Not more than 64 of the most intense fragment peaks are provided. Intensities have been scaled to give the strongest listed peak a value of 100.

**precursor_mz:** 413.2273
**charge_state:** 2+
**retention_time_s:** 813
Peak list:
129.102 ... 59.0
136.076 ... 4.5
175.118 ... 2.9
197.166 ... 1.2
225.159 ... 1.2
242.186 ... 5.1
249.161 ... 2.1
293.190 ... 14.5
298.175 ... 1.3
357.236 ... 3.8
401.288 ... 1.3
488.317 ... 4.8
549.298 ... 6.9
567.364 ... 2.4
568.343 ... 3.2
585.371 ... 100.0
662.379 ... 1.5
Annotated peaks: 175.118 y1 +R, 549.298 y5, 662.379 y6 +L, 249.161 a2, 136.076 imm. Y
Sequences that fit:
* YLSSSIR (confidence 0.90)
Error: +1.0 ppm | Explained intensity: 8% | Source protein: Multifunctional fusion protein (murB, B2UPW2) | Residues: 324-330 | Taxon: Akkermansia muciniphila | Residues whose order the peaks leave open: S3-I6

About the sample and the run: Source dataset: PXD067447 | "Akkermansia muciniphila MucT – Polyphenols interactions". Sample origin: Akkermansia muciniphila ATCC BAA-835. Recorded for this sample: strain: MucT (ATCC BAA-835); material: cells; medium: basal medium; treatment: vehicle control; time: 12 h. Enzymatic digestion was performed using trypsin. Mass spectrometer: Orbitrap Exploris 480. Fragmentation method: HCD.